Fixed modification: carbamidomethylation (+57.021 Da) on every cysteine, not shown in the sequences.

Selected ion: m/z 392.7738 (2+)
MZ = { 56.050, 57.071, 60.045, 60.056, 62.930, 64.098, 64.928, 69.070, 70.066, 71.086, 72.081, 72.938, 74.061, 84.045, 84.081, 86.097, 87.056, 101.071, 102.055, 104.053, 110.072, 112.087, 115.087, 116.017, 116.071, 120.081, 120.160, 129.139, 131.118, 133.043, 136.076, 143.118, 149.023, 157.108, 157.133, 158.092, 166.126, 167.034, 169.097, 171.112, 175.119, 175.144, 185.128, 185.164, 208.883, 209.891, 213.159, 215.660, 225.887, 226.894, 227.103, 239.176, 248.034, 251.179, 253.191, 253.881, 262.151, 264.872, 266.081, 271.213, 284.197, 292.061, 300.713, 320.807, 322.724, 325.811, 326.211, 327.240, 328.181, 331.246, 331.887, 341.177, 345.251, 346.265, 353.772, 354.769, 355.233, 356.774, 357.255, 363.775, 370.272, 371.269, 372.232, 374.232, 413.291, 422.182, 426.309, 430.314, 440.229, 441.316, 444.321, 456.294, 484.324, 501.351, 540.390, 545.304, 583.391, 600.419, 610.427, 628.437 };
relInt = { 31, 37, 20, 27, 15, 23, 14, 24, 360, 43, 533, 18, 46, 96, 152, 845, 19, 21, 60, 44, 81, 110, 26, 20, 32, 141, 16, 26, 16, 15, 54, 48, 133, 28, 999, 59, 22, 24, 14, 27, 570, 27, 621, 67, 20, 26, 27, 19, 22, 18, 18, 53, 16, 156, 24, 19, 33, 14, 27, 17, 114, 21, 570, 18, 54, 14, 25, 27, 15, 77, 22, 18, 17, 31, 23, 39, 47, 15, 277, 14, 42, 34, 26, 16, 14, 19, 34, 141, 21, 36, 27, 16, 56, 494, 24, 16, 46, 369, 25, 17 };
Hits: {"ALVAVK(+28.03)R": 0.90}
Modified residues: dimethylation on K6 | Molecular formula: C36H69N11O8 | Theoretical neutral mass: 783.5331 Da | Precursor error: -0.0 ppm | Matched intensity: 71%
Marked peaks: 175.119 is y1 | 331.246 is y2 | 430.314 is y3 | 501.351 is y4 | 251.179 is y4²⁺ | 600.419 is y5 | 300.713 is y5²⁺ | 357.255 is y6²⁺ | 185.128 is b2 | 284.197 is b3 | 355.233 is b4 | 610.427 is b6 | 157.108 is y1-H2O | 158.092 is y1-NH3 | 413.291 is y3-NH3 | 484.324 is y4-NH3 | 583.391 is y5-NH3 | 157.133 is a2 | 327.240 is a4 | 143.118 is int(VA-CO) | 171.112 is int(VA) | 185.164 is int(LV-CO) | 213.159 is int(LV) | 426.309 is int(VAVK(+28.03)) | 72.081 is immonium V | 86.097 is immonium L/I | 112.087 is immonium R-NH3

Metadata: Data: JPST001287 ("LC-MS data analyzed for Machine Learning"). Taxonomy: Mus musculus. Experimental condition: strain: C57BL/6; material: liver; health: healthy adult male; extract: tryptic and Lys-C peptides; mix: light and heavy dimethyl-labelled liver digest 1:1. Digest: trypsin. Instrument: Q Exactive.